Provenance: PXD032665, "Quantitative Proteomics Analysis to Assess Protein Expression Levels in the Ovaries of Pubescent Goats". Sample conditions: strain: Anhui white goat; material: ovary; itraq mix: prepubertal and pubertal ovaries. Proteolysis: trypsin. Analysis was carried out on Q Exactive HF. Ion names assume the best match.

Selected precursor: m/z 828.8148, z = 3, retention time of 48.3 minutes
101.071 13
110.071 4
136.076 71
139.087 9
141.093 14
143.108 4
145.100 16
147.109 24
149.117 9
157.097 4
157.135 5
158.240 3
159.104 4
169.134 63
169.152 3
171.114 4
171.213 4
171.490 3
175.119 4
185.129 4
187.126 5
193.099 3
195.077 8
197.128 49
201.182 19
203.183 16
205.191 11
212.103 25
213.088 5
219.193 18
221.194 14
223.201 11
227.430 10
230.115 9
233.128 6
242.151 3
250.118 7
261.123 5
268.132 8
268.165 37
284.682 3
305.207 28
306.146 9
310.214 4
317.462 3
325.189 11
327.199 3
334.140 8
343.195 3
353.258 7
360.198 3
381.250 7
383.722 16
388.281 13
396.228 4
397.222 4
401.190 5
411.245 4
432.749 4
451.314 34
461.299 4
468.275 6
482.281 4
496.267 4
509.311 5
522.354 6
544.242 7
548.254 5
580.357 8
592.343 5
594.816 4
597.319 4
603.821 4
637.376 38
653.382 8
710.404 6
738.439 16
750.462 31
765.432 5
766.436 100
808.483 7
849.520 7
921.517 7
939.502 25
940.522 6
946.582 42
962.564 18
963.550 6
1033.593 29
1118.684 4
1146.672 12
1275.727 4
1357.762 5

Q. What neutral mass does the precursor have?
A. The neutral mass is 2483.423 Da, from (m/z − 1.00728) × 3.

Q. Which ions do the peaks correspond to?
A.
y1 +K(+304.21): 451.314
y2 +E: 580.357
y3 +G: 637.376
y4 +L: 750.462
y5 +V: 849.520
y6 +P: 946.582
b3 +(+42.01)-AGY: 334.140
b4 +K(+304.21): 766.436
b4++: 383.722
b6 +PV: 962.564
b7 +A: 1033.593
b8 +I: 1146.672
b10-H2O: 1357.762
a3: 306.146
a4: 738.439
a8: 1118.684
int PVA: 268.165
int IQT: 343.195
int PVAI: 381.250
Imm-Q: 101.071
Imm-Y: 136.076

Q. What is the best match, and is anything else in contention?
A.
#1 (+42.01)-AGYK(+304.21)PVAIQTYPVLGEK(+304.21)	almost certain

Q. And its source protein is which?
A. U3 small nucleolar RNA-associated protein 15 homolog (UTP15, A0A452EXY2), residues 2 to 18 (not unique: other genes encoding it, 1).